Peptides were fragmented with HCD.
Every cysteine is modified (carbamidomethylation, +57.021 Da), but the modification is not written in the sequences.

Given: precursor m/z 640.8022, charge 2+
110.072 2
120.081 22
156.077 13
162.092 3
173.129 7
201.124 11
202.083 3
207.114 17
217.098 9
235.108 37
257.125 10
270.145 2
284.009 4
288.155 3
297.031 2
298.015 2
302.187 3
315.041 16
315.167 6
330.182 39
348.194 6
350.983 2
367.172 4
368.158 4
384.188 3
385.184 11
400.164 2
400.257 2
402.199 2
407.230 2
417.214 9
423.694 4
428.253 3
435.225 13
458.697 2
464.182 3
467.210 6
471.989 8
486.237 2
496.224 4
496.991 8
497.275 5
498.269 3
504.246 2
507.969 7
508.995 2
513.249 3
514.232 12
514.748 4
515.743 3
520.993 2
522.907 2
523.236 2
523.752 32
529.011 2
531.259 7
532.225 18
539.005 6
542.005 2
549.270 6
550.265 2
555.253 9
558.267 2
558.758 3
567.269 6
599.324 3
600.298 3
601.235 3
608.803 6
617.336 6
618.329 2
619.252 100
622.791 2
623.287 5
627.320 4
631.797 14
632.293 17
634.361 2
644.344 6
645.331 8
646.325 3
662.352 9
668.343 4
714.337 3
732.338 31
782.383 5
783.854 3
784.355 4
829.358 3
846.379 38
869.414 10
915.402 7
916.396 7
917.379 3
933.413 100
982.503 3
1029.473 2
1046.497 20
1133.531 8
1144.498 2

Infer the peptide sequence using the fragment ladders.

The precursor ion at m/z 640.8022 carries charge 2+, so its neutral mass is 1279.590 Da.

Beginning at water plus a proton (19.018), read the y ions from the C-terminus:
y1 156.077: +137.059 = H
y2 257.125: +101.048 = T
y3 385.184: +128.059 = Q
y4 532.225: +147.041 = M(+15.99)
y5 619.252: +87.027 = S
y6 732.338: +113.086 = L/I
y7 846.379: +114.041 = N
y8 933.413: +87.034 = S
y9 1046.497: +113.084 = L/I
y10 1133.531: +87.034 = S
Going from the last y ion to the whole peptide (MH+): 147.07 = F

For the b series, read from the N-terminus and start from a proton (1.007):
b2 235.108: +234.101 = a gap that could be A + Y, or F + S, or H + P
b3 348.194: +113.086 = L/I
b4 435.225: +87.031 = S
b5 549.270: +114.045 = N
b6 662.352: +113.082 = L/I

The matched peptide reads FSISNLSM[+15.9949]QTH and has a calculated mass of 1279.587 Da. The mass differences alone cannot distinguish L from I.

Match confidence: 99%
Identified fragments: 110.072 = immonium H | 120.081 = immonium F | 156.077 = y_1 | 173.129 = SI-CO internal | 201.124 = SI internal | 202.083 = SN internal | 207.114 = a_2 | 217.098 = b_2-H2O | 235.108 = b_2 | 257.125 = y_2 | 270.145 = SIS-H2O internal | 288.155 = SIS internal | 315.167 = ISN internal | 330.182 = b_3-H2O | 348.194 = b_3 | 367.172 = y_3-H2O | 368.158 = y_3-NH3 | 385.184 = y_3 | 402.199 = SISN internal | 407.230 = a_4 | 417.214 = b_4-H2O | 423.694 = y_7^2+ | 428.253 = ISNL internal | 435.225 = b_4 | 458.697 = y_8-NH3^2+ | 464.182 = SM[+15.9949]QT internal | 467.210 = y_8^2+ | 514.748 = y_9-H2O^2+ | 523.752 = y_9^2+ | 531.259 = b_5-H2O | 532.225 = y_4 | 549.270 = b_5 | 555.253 = y_5-CH4SO | 558.267 = y_10-H2O^2+ | 558.758 = y_10-NH3^2+ | 567.269 = y_10^2+ | 608.803 = prec-CH4SO^2+ | 619.252 = y_5 | 631.797 = prec-H2O^2+ | 632.293 = prec-NH3^2+ | 634.361 = a_6 | 644.344 = b_6-H2O | 645.331 = b_6-NH3 | 662.352 = b_6 | 668.343 = y_6-CH4SO | 732.338 = y_6 | 782.383 = y_7-CH4SO | 829.358 = y_7-NH3 | 846.379 = y_7 | 869.414 = y_8-CH4SO | 915.402 = y_8-H2O | 933.413 = y_8 | 982.503 = y_9-CH4SO | 1029.473 = y_9-NH3 | 1046.497 = y_9 | 1133.531 = y_10